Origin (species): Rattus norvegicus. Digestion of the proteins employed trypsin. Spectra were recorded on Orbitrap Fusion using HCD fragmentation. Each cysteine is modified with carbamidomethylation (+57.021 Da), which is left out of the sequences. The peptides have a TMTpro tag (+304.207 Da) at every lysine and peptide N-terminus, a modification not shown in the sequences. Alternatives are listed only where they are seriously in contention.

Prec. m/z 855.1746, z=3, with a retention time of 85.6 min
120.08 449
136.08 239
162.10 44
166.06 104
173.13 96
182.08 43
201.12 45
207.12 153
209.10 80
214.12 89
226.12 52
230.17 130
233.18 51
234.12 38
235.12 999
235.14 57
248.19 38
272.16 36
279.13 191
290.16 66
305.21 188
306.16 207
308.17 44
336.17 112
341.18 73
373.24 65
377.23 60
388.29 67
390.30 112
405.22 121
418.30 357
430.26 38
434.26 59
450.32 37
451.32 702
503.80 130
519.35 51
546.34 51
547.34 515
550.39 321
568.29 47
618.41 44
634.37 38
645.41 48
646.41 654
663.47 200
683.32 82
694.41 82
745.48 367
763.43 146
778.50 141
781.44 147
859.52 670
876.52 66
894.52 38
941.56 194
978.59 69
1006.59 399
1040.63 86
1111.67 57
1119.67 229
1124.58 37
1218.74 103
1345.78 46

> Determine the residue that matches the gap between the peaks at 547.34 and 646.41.
Gap of 99.07 observed, consistent with residue mass 99.07 for valine (V).

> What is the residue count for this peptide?
The peptide has 17 residues.

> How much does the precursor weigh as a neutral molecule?
Neutral mass = 3 × (m/z − 1.00728) = 2562.502 Da.

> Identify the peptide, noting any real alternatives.
IEVVNFLVPHAVYDIVK (very strong)

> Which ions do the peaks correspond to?
120.08 = imm. F, 136.08 = imm. Y, 207.12 = internal PH-28, 209.10 = internal HA, 214.12 = internal VN, 235.12 = internal PH, 305.21 = cleaved tag, 306.16 = internal PHA, 308.17 = internal HAV, 390.30 = a1, 405.22 = internal VPHA, 418.30 = b1, 451.32 = y1, 519.35 = a2, 547.34 = b2, 550.39 = y2, 568.29 = internal PHAVY, 618.41 = a3, 646.41 = b3, 663.47 = y3, 683.32 = internal PHAVYD, 745.48 = b4, 778.50 = y4, 859.52 = b5, 941.56 = y5, 978.59 = a6, 1006.59 = b6, 1040.63 = y6, 1111.67 = y7, 1119.67 = b7, 1218.74 = b8, 1345.78 = y9

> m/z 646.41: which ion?
m/z 646.41 is labelled b3, which refers to the first 3 residues (IEV), charge 1+.

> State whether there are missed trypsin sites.
Zero missed sites.

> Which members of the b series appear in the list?
b1, b2, b3, b4, b5, b6, b7 and b8.

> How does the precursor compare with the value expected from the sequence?
The computed m/z is 855.1763; the error is therefore -2.0 ppm.